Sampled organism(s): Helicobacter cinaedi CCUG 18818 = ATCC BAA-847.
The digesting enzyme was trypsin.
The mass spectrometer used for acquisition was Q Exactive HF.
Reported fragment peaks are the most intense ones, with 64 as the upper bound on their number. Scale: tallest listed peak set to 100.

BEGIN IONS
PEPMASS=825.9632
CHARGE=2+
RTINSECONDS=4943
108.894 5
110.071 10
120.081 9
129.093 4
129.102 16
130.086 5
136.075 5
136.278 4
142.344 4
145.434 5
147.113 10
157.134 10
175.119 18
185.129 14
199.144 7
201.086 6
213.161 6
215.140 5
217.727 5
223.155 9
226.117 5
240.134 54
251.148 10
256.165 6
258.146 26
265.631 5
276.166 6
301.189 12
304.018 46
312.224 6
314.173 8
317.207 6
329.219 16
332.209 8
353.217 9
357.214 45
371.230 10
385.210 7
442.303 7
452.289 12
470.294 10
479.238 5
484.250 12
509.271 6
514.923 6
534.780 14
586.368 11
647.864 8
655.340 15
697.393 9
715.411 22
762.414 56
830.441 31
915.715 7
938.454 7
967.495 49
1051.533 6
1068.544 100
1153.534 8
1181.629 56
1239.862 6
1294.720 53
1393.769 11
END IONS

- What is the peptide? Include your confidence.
    ASVVLITHDENIALR, probability 0.99

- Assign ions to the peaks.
  y_9 1068.54 | y_10 1181.63 | b_3-H2O 240.13 | y_11 1294.72 | y_8 967.50 | b_4 357.21 | y_7 830.44 | b_3 258.15 | y_6 715.41 | y_1 175.12 | a_4 329.22 | y_9(2+) 534.78 | y_8(2+) 484.25 | b_5-H2O 452.29 | y_5 586.37 | y_12 1393.77 | imm H 110.07 | b_5 470.29 | y_12(2+) 697.39 | y_11(2+) 647.86 | a_5 442.30 | int(VV) 199.14 | int(VL) 213.16 | y_9-NH3 1051.53 | int(IT) 215.14
Likely also present: ALAELSQTAEQFNTK (2+, m/z 825.92): y_1 147.11 | b_2 185.13 | b_3 256.17 | b_4 385.21 | y_4 509.27 | y_8 938.45